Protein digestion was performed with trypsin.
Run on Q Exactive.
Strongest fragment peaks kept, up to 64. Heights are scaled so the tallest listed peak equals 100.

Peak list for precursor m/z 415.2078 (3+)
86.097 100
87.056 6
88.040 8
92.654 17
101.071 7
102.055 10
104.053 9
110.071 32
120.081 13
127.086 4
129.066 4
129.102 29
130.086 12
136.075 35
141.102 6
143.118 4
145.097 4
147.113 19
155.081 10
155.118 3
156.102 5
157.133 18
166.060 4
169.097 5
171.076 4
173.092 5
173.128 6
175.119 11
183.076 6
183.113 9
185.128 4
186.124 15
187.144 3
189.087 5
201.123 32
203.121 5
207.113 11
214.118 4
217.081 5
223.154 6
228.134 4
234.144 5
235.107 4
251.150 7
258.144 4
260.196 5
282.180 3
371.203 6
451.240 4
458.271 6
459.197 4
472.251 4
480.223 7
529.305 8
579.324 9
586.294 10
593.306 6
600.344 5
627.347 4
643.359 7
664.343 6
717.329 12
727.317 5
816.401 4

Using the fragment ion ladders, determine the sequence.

At charge 3+, a precursor m/z of 415.2078 gives a neutral mass of 1242.602 Da.

We read the y series from the C-terminus, starting from water plus a proton (19.018):
y1 147.113: +128.095 = K
y2 234.144: +87.031 = S
y3 371.203: +137.059 = H
y4 472.251: +101.048 = T
y5 586.294: +114.043 = N
y6 717.329: +131.035 = M
y7 816.401: +99.072 = V
The last y ion falls 427.21 short of MH+, which corresponds to a gap (residues unknown)

Reading, N- to C-terminus: [427.21]VMNTHSK (unresolved stretches are given as masses).

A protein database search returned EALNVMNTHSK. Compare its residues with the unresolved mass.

427.21 = EALN (calculated 427.207)
The peptide's calculated mass is 1242.603 Da.

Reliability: 99%
Peak labels: y1 +K (147.113), y2 +S (234.144), y3 +H (371.203), y4 +T (472.251), y5 +N (586.294), y6 +M (717.329), y7 +V (816.401), y1-18 (129.102), y1-17 (130.086), b2-18 (183.076), a1 (102.055), a2 (173.092), Imm-L/I (86.097), Imm-N (87.056), Imm-M (104.053), Imm-H (110.071)